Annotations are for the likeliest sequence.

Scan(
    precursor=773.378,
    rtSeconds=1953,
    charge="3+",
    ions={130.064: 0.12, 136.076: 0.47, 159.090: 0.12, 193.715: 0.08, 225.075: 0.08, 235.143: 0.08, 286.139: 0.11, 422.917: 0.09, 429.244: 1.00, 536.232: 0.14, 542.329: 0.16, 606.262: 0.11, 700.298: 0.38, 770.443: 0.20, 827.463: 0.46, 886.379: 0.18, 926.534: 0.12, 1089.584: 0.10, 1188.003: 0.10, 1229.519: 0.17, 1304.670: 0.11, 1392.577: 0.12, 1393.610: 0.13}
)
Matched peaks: y4 = 429.244; y5 = 542.329; y7 = 770.443; y8 = 827.463; y9 = 926.534; y10 = 1089.584; y13 = 1304.670; b6 = 700.298; b7 = 886.379; b9++ = 536.232; b11 = 1229.519; b12 = 1392.577; b11-H2O++ = 606.262; int(VGE) = 286.139; immonium Y = 136.076; immonium W = 159.090
Potential peptides:
1) HSNVFDWQGSAYVGEVIPNAK | 0.99
PTMs: none
Calculated monoisotopic mass: 2317.1127 Da
Cleavages seen: 10 of 20
Observed mass: 2317.112 Da
Residues the ladder does not order: H1-D6, S10-A11, E15-V16, P18-K21

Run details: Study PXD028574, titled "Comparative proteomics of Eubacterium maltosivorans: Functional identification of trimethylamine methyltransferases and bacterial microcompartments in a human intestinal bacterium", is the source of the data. In terms of species, the sample is from Eubacterium maltosivorans. Eubacterium maltosivorans, a human gut bacterium, was grown on different quaternary amines (carnitine, choline, betaine) and a further condition to identify proteins such as trimethylamine methyltransferases and bacterial microcompartment proteins involved in their degradation. Each condition was done in two biological replicates and analysed by shotgun proteomics. Digest: trypsin. Peptides were fragmented with HCD and the spectra were recorded on Orbitrap Exploris 480.